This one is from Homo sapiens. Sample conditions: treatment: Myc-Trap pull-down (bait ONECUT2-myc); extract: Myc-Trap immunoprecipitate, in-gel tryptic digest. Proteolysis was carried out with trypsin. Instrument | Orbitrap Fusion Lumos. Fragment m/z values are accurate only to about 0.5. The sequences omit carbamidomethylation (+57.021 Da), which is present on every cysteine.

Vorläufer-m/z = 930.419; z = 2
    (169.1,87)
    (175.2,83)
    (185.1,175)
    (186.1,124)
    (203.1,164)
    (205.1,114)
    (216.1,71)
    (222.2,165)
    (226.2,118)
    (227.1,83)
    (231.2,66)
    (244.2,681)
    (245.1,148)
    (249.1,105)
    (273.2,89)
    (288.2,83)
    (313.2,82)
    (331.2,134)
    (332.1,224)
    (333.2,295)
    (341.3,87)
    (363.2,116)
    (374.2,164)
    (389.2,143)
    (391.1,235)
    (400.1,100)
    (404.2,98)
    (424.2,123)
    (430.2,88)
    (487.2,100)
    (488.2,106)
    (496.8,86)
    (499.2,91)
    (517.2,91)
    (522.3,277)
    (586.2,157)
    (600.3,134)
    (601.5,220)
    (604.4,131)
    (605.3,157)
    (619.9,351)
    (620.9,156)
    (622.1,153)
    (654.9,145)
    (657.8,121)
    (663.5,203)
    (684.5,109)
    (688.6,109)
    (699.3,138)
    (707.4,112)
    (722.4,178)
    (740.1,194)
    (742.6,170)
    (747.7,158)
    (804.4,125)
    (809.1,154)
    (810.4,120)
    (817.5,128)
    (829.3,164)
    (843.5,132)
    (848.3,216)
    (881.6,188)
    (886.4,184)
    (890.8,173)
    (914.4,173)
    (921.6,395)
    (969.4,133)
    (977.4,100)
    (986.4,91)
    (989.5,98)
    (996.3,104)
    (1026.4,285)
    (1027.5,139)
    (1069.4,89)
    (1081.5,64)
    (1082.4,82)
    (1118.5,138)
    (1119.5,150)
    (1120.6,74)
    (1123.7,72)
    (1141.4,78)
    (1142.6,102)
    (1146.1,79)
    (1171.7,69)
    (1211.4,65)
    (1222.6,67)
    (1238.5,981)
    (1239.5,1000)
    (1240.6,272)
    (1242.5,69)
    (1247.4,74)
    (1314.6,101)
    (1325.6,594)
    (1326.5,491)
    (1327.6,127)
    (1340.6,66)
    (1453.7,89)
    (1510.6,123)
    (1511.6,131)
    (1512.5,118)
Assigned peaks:
244.2	y2+
391.1	y3+
522.3	y4+
722.4	y6+
969.4	y8+
1026.4	y9+
1141.4	y10+
1238.5	y11+
619.9	y11++
1325.6	y12+
663.5	y12++
1453.7	y13+
1510.6	y14+
203.1	b2+
1239.5	b12+
226.2	y2-H2O+
374.2	y3-NH3+
185.1	b2-H2O+
332.1	b3-H2O+
389.2	b4-H2O+
517.2	b5-H2O+
605.3	b6-NH3+
1222.6	b12-NH3+
175.2	a2+
1211.4	a12+
921.6	prec-H2O++
1027.5	y9+ 13C
1240.6	b12+ 13C
1326.5	y12+ 13C
1511.6	y14+ 13C
First choice: TTFGQSPDGCSTVMFPK
Conf.: 99%
Chemical formula: C80H122N20O27S2
Calculated mass: 1858.8230 Da
Matched intensity: 49%
Cleavages seen: 13 of 16
Protein: Chromodomain Y-like protein (CDYL, Q9Y232)
Position in protein: 476-492
Termini: one end was not made by the enzyme